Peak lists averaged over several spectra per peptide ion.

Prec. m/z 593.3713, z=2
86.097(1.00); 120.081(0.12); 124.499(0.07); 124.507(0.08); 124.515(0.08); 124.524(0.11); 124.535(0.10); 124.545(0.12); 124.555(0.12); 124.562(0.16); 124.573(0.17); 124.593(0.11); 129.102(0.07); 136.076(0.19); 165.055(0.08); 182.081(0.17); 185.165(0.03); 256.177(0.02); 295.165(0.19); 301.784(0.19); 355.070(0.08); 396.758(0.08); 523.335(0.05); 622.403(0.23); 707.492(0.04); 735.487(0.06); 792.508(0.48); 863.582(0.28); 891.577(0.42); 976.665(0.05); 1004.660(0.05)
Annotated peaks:
* 182.08 = y1 +Y
* 295.17 = y2 +I
* 256.18 = b2 +RV
* 523.34 = b5 +PLG
* 622.40 = b6 +V
* 735.49 = b7 +I
* 792.51 = b8 +G
* 396.76 = b8++
* 891.58 = b9 +V
* 1004.66 = b10 +I
* 707.49 = a7
* 863.58 = a9
* 976.67 = a10
* 86.10 = L/I immonium
* 136.08 = Y immonium
Interpretation: RVPLGVIGVIY
Chance of being right: 99%
Elemental formula: C57H96N14O13
Theoretical neutral mass: 1184.7281 Da
Intensity explained: 66%
Protein: Gamma-glutamyl phosphate reductase (proA, P07004)
Residues: 109-119
Taxon: Escherichia coli
Stretches of unproven order: R1-V2, P3-G5

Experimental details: Source organism: Escherichia coli. Fragmentation: HCD.